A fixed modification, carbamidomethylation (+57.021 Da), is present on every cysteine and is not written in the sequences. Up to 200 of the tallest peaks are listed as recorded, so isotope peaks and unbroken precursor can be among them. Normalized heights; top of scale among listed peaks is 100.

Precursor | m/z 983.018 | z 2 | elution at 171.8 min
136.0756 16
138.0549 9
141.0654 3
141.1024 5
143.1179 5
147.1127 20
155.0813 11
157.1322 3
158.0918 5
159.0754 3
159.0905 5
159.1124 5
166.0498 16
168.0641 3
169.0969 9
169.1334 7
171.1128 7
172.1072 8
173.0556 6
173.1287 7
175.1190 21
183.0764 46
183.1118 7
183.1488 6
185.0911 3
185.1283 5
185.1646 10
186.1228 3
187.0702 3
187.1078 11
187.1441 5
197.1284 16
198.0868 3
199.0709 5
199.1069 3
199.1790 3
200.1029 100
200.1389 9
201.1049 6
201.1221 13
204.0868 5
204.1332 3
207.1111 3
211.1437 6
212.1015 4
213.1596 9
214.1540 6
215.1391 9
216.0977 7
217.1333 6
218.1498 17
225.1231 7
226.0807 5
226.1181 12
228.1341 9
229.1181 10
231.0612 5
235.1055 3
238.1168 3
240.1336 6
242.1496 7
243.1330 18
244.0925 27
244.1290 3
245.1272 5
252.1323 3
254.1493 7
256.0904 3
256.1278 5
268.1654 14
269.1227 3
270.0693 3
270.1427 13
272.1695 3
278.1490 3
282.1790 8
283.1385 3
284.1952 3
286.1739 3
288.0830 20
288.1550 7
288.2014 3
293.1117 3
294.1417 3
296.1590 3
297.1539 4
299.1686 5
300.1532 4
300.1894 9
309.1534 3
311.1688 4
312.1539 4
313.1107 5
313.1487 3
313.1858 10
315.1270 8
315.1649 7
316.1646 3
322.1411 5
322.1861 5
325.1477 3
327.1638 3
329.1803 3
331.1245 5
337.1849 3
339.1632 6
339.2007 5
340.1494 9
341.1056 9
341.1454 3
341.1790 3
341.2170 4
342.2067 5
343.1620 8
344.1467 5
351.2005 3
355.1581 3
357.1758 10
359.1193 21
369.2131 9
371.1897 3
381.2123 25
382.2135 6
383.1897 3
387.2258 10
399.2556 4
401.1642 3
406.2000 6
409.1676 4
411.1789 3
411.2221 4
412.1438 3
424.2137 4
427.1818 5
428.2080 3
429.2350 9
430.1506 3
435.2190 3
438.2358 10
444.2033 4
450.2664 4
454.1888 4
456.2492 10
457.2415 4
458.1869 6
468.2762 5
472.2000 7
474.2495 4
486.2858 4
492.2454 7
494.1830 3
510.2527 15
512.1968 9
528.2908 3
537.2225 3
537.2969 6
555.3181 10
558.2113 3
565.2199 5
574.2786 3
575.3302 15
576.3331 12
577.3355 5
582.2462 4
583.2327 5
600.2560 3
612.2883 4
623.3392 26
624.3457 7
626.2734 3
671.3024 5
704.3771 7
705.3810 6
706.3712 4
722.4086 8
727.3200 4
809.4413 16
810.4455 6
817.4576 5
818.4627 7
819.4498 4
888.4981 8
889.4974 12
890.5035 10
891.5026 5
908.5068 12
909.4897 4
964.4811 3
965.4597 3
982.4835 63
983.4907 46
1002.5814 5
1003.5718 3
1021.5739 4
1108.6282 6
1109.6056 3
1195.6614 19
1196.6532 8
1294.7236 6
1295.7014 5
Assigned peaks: imm. Y = 136.0756, y(1) = 147.1127, a(2) = 172.1072, b(2)-NH3 = 183.0764, b(2) = 200.1029, y(2)-H2O = 200.1389, b(2) iso1 = 201.1049, y(2)-NH3 = 201.1221, y(2) = 218.1498, int GAV = 228.1341, int DGA = 244.0925, int VSV-H2O = 268.1654, int SSI-H2O = 270.1427, int SIV-H2O = 282.1790, int VSV = 286.1739, int DDG = 288.0830, int SSI = 288.1550, b(3)-NH3 = 296.1590, int SIV = 300.1894, b(3) = 313.1858, int GAVS = 315.1649, int DGAV = 343.1620, int LDD = 344.1467, int QLD = 357.1758, int DDGA = 359.1193, y(3) = 381.2123, y(3) iso1 = 382.2135, int VSSI = 387.2258, int LDDG = 401.1642, int LEY = 406.2000, b(4) = 428.2080, int SVLE = 429.2350, int QLDD = 472.2000, y(4)-H2O = 492.2454, y(4) = 510.2527, b(6)-H2O = 582.2462, b(6)-NH3 = 583.2327, b(6) = 600.2560, y(5) = 623.3392, y(5) iso1 = 624.3457, b(7) = 671.3024, y(6) = 722.4086, y(7) = 809.4413, y(7) iso1 = 810.4455, y(8) = 908.5068, y(9)-H2O = 1003.5718, y(10) = 1108.6282, y(11) = 1195.6614, y(12) = 1294.7236
Call: AQLDDGAVSSIVSVLEYAK
Conf.: 99%
Competing matches: none
Modified residues: none
Monoisotopic mass: 1964.0102 Da
Cleavages seen: 15 of 18
Precursor neutral mass: 1964.021 Da

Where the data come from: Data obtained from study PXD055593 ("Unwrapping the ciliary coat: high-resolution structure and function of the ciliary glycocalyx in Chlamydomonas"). Sample from Chlamydomonas reinhardtii. The sample: strain: M32; genotype: wild type; material: isolated cilia. The digestion used trypsin. Instrument: Q Exactive HF; fragmentation: HCD.